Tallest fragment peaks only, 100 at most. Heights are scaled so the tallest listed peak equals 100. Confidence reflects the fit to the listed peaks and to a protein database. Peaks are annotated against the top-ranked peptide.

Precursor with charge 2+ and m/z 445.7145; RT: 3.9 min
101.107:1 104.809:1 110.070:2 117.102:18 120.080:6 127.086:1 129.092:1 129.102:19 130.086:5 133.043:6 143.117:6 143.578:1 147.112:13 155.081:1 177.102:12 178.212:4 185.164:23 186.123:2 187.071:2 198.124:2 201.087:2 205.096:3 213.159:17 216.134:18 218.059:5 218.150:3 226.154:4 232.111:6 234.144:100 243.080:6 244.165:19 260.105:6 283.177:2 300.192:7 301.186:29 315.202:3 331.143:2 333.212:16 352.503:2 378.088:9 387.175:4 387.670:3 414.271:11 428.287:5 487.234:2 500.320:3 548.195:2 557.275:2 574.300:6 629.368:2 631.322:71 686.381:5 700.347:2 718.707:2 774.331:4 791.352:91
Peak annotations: y1+ (147.112); y2+ (244.165); y3+ (301.186); y4+ (414.271); y5+ (574.300); y6+ (631.322); y7+ (791.352); b2+ (260.105); y1-H2O+ (129.102); y1-NH3+ (130.086); y2-H2O+ (226.154); y3-H2O+ (283.177); y5-NH3+ (557.275); y7-NH3+ (774.331); y7-NH3++ (387.670); a2+ (232.111); internal GP-CO (127.086); internal GP (155.081); internal C[+57.0215]G (218.059); internal GC[+57.0215]L (331.143); internal C[+57.0215]GC[+57.0215] (378.088); K immonium (101.107); C(cam) immonium (133.043)
Putative peptide: VC[+57.0215]GC[+57.0215]LGPK
Match probability: 0.99
Lower-ranked matches: nothing close
Monoisotopic mass: 889.4150 Da
Precursor error: -0.6 ppm
Intensity explained: 53%

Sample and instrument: Protease: trypsin. Acquisition instrument: Orbitrap Fusion Lumos.